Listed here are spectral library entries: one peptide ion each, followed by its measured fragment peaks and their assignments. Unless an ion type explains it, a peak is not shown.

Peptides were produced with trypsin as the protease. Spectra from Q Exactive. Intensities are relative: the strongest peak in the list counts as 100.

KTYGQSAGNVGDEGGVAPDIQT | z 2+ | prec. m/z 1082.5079
120.07 = 7 y(1) | 136.08 = 9 imm(Y) | 230.11 = 91 y(2)-18 | 231.10 = 67 y(2)-17 | 248.12 = 44 y(2) | 284.12 = 53 internal-APD
325.19 = 7 internal-GVAP | 326.17 = 99 internal-PDI | 343.20 = 41 y(3)-18 | 344.19 = 7 y(3)-17 | 349.15 = 7 internal-YGQ | 357.18 = 8 internal-DIQ
361.21 = 14 y(3) | 397.21 = 26 internal-APDI | 454.23 = 98 internal-PDIQ | 555.28 = 20 y(5)-18 | 556.27 = 13 y(5)-17 | 561.27 = 8 b(5)-17
573.29 = 100 y(5) | 578.30 = 11 b(5) | 626.31 = 7 y(6)-18 | 644.33 = 37 y(6) | 665.32 = 7 b(6) | 718.35 = 7 b(7)-18
736.36 = 14 b(7) | 793.38 = 7 b(8) | 907.42 = 16 b(9) | 989.47 = 7 b(10)-17 | 1006.50 = 22 b(10) | 1178.54 = 14 b(12)
1421.61 = 11 b(15) | 1503.69 = 7 b(16)-17 | 1520.71 = 14 b(16) | 1591.73 = 19 b(17)
Confidence: confident, 99%